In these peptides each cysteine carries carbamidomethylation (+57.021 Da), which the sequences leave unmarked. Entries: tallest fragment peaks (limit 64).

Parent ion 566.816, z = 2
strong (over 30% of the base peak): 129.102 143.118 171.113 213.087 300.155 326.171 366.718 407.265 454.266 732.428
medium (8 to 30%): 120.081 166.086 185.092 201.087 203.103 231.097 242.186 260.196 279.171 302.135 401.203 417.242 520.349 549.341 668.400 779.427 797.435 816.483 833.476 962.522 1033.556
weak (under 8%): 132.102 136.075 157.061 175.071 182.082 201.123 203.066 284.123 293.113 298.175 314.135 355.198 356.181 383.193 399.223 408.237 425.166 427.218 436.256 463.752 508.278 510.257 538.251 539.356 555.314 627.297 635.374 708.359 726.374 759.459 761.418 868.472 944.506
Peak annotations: [(166.086, "y1"), (279.171, "y2"), (407.265, "y3"), (520.349, "y4"), (635.374, "y5"), (732.428, "y6"), (366.718, "y6^2"), (833.476, "y7"), (417.242, "y7^2"), (962.522, "y8"), (1033.556, "y9"), (171.113, "b2"), (300.155, "b3"), (401.203, "b4"), (408.237, "y7-H2O^2"), (944.506, "y8-H2O"), (508.278, "y9-H2O^2"), (383.193, "b4-H2O"), (708.359, "b7-H2O"), (143.118, "a2"), (185.092, "internal PD-CO"), (201.087, "internal AE"), (203.103, "internal ET-CO"), (213.087, "internal PD"), (231.097, "internal ET"), (242.186, "internal IK"), (284.123, "internal AET-H2O"), (302.135, "internal AET"), (314.135, "internal TPD"), (326.171, "internal PDI"), (427.218, "internal TPDI"), (454.266, "internal PDIK"), (120.081, "Imm-F")]
Matches:
1) VAETPDIKLF 85%
2) VAETPDLFKL 15%
More than one peptide fits the precursor and some of the fragments.
PTMs: none
Molecular formula: C53H85N11O16
Monoisotopic mass: 1131.6176 Da
Explained intensity: 75%
Cleavages seen: 9 of 9
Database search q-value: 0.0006
Organism: Homo sapiens
Precursor neutral mass: 1131.617 Da

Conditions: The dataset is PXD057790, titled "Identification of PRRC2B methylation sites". Sample: Homo sapiens. Recorded for this sample: strain: HEK 293T; extract: chymotrypsin digest. The sample was digested using chymotrypsin. Which instrument and fragmentation? Q Exactive and HCD.